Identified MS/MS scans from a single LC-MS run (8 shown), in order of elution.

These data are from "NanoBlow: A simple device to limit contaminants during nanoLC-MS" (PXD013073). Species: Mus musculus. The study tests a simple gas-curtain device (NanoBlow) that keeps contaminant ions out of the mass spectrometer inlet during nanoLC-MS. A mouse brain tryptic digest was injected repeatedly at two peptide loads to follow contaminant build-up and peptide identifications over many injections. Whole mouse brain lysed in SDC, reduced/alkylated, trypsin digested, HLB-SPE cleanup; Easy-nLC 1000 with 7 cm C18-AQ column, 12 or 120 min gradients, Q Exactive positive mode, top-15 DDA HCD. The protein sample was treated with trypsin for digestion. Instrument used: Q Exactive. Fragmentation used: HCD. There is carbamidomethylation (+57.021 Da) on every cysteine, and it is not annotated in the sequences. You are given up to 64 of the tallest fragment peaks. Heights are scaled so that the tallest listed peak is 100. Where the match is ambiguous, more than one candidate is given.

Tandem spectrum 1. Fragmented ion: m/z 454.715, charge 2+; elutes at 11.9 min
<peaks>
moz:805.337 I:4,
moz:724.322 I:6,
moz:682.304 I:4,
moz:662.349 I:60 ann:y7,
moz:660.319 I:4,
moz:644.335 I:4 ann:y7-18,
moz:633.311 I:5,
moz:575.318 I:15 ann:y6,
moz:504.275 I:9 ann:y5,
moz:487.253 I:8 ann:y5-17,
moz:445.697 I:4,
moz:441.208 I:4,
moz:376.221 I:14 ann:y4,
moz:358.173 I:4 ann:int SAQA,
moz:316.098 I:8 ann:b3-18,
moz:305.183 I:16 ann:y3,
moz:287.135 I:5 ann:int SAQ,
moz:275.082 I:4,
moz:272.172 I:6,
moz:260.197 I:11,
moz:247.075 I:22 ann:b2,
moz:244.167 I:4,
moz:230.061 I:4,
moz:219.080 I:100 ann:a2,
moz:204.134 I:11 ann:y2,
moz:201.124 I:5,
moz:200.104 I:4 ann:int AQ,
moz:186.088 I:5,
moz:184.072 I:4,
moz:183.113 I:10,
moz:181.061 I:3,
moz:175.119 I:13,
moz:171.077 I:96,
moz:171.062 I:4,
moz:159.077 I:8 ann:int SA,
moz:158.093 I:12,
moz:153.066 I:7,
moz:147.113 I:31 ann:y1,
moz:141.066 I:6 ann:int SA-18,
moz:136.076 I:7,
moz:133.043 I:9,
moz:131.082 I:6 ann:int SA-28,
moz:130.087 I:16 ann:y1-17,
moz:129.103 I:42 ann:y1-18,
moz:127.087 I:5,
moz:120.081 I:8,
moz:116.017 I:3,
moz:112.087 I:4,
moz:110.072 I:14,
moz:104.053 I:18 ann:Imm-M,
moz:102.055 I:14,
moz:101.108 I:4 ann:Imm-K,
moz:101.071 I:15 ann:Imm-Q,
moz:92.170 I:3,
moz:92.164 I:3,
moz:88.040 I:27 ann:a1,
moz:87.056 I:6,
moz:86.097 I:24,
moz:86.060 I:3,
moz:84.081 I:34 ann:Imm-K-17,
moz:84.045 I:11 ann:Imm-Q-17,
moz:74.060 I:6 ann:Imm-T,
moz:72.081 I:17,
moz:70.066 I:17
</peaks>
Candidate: DMSAQATGK
P(correct): 0.99
Share of listed intensity explained: 59%
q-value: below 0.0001

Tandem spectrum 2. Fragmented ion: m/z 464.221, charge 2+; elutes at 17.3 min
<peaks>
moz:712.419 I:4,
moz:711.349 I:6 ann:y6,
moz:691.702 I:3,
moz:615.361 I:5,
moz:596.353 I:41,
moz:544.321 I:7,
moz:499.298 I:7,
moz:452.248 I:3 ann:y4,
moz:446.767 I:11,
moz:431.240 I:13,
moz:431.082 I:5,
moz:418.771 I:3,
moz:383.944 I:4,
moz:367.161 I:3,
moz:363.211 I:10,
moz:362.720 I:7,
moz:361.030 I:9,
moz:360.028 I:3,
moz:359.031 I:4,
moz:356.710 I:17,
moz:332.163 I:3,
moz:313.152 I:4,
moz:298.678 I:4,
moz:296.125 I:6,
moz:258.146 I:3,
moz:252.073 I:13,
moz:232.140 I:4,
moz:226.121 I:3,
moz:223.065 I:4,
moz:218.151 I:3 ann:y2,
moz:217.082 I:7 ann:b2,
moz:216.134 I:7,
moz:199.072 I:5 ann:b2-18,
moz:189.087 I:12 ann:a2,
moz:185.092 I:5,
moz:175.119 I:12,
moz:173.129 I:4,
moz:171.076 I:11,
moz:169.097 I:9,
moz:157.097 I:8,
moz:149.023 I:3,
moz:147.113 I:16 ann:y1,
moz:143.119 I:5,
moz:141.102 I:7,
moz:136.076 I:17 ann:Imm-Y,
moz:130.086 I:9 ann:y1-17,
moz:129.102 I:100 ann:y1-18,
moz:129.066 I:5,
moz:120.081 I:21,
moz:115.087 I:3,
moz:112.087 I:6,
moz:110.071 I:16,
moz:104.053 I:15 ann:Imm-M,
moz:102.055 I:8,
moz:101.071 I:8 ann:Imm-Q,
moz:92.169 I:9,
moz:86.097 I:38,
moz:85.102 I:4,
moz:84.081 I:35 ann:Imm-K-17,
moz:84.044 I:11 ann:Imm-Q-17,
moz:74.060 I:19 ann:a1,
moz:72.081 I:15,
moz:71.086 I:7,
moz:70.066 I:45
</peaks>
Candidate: TDMQYAAK
P(correct): 0.98
Share of listed intensity explained: 37%
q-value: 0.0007

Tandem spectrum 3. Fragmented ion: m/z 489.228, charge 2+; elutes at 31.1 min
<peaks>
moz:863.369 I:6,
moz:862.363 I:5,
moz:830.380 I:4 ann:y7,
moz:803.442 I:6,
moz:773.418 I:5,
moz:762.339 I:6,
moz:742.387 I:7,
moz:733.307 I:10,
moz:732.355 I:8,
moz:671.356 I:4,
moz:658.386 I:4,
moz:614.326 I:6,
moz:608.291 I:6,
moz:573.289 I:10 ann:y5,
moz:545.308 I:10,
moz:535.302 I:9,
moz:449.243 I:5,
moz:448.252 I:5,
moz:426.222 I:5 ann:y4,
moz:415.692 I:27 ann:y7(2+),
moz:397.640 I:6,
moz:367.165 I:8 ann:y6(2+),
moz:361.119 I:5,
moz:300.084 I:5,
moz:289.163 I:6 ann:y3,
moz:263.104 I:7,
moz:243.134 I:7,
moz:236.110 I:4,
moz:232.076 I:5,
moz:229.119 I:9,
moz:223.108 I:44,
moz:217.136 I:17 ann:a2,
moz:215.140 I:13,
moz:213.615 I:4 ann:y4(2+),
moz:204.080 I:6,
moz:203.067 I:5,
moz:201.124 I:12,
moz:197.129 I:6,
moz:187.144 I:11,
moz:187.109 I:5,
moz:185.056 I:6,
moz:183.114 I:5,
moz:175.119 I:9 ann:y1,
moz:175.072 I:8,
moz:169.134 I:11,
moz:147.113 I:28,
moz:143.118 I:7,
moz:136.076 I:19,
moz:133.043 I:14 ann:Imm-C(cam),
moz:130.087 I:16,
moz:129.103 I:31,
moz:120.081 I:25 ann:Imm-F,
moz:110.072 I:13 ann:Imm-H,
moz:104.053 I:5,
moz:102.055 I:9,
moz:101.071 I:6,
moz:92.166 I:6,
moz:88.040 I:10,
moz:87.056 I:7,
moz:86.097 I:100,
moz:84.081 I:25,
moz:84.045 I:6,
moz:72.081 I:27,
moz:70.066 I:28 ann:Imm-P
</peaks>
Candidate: FPCFHGGR
P(correct): 0.99
Share of listed intensity explained: 23%
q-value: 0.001

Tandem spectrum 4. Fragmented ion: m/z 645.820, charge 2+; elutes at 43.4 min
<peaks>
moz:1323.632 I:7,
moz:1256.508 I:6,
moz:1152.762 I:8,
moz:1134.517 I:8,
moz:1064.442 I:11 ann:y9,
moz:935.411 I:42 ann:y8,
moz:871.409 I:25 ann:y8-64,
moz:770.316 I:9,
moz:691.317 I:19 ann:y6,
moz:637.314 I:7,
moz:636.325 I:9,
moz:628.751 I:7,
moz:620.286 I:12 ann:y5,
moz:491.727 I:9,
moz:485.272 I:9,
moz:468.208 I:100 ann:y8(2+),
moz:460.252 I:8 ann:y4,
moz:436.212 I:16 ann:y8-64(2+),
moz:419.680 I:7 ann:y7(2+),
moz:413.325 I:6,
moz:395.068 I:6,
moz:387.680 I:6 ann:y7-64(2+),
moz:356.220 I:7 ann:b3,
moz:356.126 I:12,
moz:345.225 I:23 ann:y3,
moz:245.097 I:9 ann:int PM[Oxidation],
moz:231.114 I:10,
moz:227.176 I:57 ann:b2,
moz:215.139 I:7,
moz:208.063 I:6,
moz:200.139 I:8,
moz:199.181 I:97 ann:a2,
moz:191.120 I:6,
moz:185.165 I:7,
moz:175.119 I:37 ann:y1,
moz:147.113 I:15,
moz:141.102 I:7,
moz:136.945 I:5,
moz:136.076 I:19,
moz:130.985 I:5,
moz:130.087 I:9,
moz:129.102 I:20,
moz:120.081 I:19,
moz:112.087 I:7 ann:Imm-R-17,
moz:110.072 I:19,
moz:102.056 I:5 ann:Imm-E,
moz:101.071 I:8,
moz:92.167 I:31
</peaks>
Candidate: IIEPM[Oxidation]ACDGLR
P(correct): 0.99
Share of listed intensity explained: 62%
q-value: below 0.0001

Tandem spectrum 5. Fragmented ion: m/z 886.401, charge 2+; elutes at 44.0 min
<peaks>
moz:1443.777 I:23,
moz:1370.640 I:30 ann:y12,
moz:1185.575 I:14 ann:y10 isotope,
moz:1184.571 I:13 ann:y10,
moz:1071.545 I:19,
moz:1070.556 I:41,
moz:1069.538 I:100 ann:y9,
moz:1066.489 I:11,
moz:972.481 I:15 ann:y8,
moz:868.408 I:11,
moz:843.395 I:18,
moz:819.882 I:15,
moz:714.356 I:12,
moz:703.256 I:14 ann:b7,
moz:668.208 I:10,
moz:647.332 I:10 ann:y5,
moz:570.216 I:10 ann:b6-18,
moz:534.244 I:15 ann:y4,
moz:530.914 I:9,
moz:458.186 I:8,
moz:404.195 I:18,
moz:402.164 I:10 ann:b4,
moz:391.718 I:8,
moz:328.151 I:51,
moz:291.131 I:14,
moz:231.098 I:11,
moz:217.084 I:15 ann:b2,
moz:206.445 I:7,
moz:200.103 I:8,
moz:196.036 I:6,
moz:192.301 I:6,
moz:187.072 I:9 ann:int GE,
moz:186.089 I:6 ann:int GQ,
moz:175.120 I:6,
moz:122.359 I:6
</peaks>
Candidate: TDGQGEDPPEVLEEEK
P(correct): 0.90
Share of listed intensity explained: 45%
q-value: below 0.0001

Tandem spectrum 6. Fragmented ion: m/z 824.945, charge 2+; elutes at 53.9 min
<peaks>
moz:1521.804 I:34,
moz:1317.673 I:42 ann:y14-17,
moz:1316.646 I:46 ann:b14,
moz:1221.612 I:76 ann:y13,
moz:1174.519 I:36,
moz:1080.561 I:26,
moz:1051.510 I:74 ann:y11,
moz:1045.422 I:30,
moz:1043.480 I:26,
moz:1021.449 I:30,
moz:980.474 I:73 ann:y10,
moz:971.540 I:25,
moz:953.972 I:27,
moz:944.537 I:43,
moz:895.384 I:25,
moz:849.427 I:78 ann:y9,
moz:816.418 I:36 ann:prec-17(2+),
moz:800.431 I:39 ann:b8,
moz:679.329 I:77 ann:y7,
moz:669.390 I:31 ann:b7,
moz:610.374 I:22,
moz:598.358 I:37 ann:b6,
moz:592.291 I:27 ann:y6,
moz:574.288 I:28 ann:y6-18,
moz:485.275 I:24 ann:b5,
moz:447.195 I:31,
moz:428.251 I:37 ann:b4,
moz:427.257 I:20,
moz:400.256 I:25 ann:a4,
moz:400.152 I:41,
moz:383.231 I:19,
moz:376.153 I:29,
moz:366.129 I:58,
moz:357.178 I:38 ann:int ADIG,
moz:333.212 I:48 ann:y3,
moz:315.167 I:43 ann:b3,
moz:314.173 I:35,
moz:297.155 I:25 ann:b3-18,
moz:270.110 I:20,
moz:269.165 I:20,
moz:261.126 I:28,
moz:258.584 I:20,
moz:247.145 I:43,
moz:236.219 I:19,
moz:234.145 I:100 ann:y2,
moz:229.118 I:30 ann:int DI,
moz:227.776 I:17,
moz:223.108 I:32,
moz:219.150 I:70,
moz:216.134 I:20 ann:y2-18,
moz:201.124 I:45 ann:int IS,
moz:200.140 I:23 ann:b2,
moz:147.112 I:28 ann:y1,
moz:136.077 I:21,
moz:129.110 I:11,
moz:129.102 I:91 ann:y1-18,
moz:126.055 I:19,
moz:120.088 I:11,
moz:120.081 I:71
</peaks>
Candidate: KADIGIAMGISGSDVSK
P(correct): 0.90
Share of listed intensity explained: 56%
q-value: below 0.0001

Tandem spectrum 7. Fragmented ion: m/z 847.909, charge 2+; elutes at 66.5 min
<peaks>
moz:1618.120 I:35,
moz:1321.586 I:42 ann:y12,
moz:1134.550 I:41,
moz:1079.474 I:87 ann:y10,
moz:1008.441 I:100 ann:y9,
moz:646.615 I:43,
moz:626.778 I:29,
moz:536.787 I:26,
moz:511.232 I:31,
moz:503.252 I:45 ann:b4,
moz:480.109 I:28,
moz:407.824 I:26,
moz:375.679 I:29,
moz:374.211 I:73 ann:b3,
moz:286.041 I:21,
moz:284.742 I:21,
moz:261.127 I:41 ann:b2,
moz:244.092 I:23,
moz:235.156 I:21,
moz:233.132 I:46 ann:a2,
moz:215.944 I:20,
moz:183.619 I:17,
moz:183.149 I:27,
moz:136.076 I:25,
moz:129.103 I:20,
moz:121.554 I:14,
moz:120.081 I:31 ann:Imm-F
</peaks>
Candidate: M[Oxidation]ILEIAPTSDNDFGR
P(correct): 0.90
Share of listed intensity explained: 48%
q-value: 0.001

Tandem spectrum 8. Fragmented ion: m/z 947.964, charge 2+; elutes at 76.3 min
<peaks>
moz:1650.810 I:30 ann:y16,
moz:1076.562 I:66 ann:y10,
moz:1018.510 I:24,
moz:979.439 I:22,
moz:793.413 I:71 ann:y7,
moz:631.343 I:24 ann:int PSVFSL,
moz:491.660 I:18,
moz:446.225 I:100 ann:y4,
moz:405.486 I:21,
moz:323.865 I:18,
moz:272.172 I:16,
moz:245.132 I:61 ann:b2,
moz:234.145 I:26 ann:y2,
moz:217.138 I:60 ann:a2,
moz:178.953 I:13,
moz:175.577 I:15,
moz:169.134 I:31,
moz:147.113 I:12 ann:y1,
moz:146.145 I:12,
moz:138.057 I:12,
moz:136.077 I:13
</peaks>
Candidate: IMVGSTDDPSVFSLPDSK
P(correct): 0.90
Share of listed intensity explained: 68%
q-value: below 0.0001